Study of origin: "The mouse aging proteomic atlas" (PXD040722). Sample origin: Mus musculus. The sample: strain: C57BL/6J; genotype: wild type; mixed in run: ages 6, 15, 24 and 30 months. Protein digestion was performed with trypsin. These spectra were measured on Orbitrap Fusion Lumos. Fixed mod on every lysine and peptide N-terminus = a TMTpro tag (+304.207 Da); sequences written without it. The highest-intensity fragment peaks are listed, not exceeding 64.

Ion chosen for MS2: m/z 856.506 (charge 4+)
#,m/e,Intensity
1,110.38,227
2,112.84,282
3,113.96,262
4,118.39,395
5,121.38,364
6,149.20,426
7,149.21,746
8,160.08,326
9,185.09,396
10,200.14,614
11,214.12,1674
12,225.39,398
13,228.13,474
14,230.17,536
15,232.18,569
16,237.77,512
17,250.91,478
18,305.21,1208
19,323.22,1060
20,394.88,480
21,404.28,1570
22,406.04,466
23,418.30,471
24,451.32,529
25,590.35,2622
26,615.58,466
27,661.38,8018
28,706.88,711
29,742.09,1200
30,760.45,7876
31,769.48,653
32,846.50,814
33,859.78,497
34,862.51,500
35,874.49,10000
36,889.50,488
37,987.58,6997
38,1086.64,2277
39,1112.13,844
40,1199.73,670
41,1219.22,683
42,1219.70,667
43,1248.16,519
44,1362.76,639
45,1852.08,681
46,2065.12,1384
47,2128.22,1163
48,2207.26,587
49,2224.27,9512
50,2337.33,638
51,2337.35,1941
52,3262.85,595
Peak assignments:
m/z 451.32: y1
m/z 1362.76: y8
m/z 1852.08: y10
m/z 2224.27: y13
m/z 742.09: y13 3+
m/z 2337.35: y14
m/z 404.28: b1
m/z 590.35: b3
m/z 661.38: b4
m/z 760.45: b5
m/z 874.49: b6
m/z 987.58: b7
m/z 1086.64: b8
m/z 1199.73: b9
m/z 2207.26: y13-NH3
m/z 846.50: a6
m/z 200.14: int. NL-CO
m/z 214.12: int. VN
m/z 228.13: int. NL
m/z 862.51: int. PFQGK
m/z 305.21: tag ion
Sequence: VGEAVNLVIPFQGKPRPELTW[+31.9898]K (confidence 80%)
Neutral mass: 3421.995 Da